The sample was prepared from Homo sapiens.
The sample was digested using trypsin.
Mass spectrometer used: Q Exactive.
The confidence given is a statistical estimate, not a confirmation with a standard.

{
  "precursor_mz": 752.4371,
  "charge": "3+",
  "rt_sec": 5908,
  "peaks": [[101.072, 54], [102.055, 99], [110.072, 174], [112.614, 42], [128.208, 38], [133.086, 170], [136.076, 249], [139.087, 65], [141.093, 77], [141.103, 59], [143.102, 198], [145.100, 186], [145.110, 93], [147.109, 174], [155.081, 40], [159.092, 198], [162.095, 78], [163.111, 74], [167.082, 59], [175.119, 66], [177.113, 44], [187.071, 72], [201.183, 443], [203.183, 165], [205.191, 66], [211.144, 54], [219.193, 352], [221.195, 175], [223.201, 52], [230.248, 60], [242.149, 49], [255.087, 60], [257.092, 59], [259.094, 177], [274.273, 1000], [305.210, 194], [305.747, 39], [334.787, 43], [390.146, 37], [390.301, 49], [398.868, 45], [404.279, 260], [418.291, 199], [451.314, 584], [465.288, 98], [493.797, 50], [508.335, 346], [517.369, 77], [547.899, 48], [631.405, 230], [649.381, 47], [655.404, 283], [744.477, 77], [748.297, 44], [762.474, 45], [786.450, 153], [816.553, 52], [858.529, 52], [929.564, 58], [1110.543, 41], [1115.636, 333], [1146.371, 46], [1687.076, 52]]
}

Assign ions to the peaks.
{"101.072": "imm(Q)", "102.055": "imm(E)", "305.210": "intact tag", "404.279": "b1+", "451.314": "y1+", "508.335": "y2+", "517.369": "b2+", "631.405": "b3+", "655.404": "y3+", "744.477": "b4+", "786.450": "y4+", "858.529": "b5+", "929.564": "b6+", "1115.636": "b8+"}

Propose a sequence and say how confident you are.
[iTRAQ8plex]-VLNLNAGEILQMFGK[iTRAQ8plex], 99%

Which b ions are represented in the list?
b1, b2, b3, b4, b5, b6 and b8.

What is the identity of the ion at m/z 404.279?
m/z 404.279 = b1+; the first residue (V), charge 1+.

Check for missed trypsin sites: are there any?
Count: 0.